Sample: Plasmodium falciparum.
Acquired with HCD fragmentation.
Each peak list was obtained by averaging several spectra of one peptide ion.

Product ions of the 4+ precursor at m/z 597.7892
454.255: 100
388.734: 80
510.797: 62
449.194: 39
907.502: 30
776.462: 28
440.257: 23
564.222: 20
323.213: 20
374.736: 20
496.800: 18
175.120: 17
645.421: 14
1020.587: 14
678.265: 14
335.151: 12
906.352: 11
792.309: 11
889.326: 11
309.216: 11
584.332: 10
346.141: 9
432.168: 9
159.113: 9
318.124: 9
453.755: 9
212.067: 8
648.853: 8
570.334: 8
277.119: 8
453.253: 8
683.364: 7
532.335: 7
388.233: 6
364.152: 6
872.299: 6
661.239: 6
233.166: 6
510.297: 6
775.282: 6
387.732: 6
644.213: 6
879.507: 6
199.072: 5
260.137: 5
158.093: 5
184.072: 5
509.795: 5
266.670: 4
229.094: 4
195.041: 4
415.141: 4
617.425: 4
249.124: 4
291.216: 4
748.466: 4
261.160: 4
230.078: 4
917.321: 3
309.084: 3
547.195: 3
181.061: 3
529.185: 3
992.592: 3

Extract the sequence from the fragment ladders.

The precursor has m/z 597.7892 and charge 4+, which gives a neutral mass of 2387.128 Da.

y ladder (C-terminus first), start = water + proton (19.018):
y1 175.120: +156.102 = R
y? 335.151: +160.031 = a gap that may be C + G (this step gives no order)
y? 449.194: +114.043 = N
y? 564.222: +115.028 = D
y? 678.265: +114.043 = N
y? 792.309: +114.044 = N
y? 906.352: +114.043 = N
End of the y ladder to MH+: 1481.78 = an open gap

With a proton (1.007) as the starting point, the b ladder from the N-terminus reads:
b1 260.137: +259.130 = D with the terminal +144.10
b2 532.335: +272.198 = K(+144.10)
b3 645.421: +113.086 = L/I
b4 776.462: +131.041 = M
b5 907.502: +131.040 = M
b6 1020.587: +113.085 = L/I

From b 1020.587, y 906.352 and the neutral mass: 462.20 = an open gap

Sequence with mass gaps: (+144.10)-DK(+144.10)LMML[gap 462.20]NNNDN[gap 160.031]R. Read L as L or I.

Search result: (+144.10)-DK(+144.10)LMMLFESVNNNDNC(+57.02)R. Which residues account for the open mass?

Gap 462.20 -> FESV (462.211)
Gap 160.031 -> C(+57.02) (160.031)
Peptide mass: 2387.128 Da (calculated).

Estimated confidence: 99%
Annotated peaks:
ion	m/z
y1+	175.120
y2+	335.151
y3+	449.194
y4+	564.222
y5+	678.265
y6+	792.309
y7+	906.352
b1+	260.137
b2+	532.335
b2++	266.670
b3+	645.421
b3++	323.213
b4+	776.462
b4++	388.734
b5+	907.502
b5++	454.255
b6+	1020.587
b6++	510.797
b7++	584.332
b8++	648.853
y1-NH3+	158.093
y2-NH3+	318.124
y3-NH3+	432.168
y4-NH3+	547.195
y5-NH3+	661.239
y6-NH3+	775.282
y7-NH3+	889.326
b9-H2O++	683.364
a3+	617.425
a4+	748.466
a5+	879.507
a6+	992.592
int. NN	229.094
int. ND	230.078
int. LF-CO	233.166
int. FE-CO	249.124
int. LF	261.160
int. FE	277.119
int. FES-H2O	346.141
int. FES	364.152